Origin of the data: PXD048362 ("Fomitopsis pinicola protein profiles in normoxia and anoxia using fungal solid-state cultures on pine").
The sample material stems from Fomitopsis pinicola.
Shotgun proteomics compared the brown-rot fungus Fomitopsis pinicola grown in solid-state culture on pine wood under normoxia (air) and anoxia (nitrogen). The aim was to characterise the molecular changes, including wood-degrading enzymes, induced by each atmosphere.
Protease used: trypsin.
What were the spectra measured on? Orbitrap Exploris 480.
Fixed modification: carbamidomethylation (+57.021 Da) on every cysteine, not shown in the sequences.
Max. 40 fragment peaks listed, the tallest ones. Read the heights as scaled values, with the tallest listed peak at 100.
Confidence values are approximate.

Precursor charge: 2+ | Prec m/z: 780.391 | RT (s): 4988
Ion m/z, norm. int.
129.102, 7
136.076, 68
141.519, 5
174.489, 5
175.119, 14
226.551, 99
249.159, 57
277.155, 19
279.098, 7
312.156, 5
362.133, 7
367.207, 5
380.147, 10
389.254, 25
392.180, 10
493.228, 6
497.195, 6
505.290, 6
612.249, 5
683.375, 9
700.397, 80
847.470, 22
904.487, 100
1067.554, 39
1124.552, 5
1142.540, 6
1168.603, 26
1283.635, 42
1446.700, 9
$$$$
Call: LYDTYGFPVDLTR, firm
Elemental formula: C73H106N16O22 | Monoisotopic mass: 1558.7668 Da | Share of listed intensity explained: 79% | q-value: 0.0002 | Order not fixed by the main ion series: P8-D10, L11-T12
Ion assignments:
m/z 175.119: y1
m/z 389.254: y3
m/z 700.397: y6
m/z 847.470: y7
m/z 904.487: y8
m/z 1067.554: y9
m/z 1168.603: y10
m/z 1283.635: y11
m/z 1446.700: y12
m/z 277.155: b2
m/z 392.180: b3
m/z 493.228: b4
m/z 683.375: y6-NH3
m/z 249.159: a2
m/z 279.098: int. YD
m/z 312.156: int. PVD
m/z 362.133: int. YDT-H2O
m/z 380.147: int. YDT
m/z 136.076: Imm-Y